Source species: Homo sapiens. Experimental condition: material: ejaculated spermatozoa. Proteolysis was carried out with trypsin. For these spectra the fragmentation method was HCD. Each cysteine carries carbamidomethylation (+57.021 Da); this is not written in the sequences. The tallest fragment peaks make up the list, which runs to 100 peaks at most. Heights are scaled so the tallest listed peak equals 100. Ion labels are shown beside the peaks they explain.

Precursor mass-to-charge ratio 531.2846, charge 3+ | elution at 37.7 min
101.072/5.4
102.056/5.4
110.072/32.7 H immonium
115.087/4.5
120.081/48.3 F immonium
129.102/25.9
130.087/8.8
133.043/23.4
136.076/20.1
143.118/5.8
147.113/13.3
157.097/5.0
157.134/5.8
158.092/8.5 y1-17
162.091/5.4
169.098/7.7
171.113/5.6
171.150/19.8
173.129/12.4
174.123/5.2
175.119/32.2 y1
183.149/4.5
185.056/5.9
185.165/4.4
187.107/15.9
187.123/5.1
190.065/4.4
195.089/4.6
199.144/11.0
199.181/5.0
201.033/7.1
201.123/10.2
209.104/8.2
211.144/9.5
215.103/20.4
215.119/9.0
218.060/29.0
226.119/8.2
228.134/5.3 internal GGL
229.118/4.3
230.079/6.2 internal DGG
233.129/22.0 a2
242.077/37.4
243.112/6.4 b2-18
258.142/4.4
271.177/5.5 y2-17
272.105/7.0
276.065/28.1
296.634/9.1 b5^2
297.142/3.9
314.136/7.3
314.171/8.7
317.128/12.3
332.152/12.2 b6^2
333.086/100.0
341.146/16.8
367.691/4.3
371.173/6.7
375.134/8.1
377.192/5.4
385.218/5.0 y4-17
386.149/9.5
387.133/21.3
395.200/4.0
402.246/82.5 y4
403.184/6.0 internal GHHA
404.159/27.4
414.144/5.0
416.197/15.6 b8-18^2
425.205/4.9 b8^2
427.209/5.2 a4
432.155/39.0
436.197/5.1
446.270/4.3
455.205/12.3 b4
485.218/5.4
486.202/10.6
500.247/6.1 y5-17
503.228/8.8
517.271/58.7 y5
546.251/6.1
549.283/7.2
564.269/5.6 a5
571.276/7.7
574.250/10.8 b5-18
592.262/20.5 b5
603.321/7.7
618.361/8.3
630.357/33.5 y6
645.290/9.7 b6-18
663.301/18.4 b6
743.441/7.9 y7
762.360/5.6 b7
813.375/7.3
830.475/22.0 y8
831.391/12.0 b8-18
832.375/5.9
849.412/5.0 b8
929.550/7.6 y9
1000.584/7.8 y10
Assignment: [Acetyl]-AFGHHAVSLLDGGLR (99%)
Mods: acetylation on the N-terminus
Molecular formula: C71H110N22O20
Theoretical neutral mass: 1590.8267 Da
Precursor mass error: +3.3 ppm
Backbone bonds with an ion: 9 of 14
Taxon: Homo sapiens
Measured neutral mass: 1590.832 Da
Residues the ladder does not order: A1-H4, G12-L14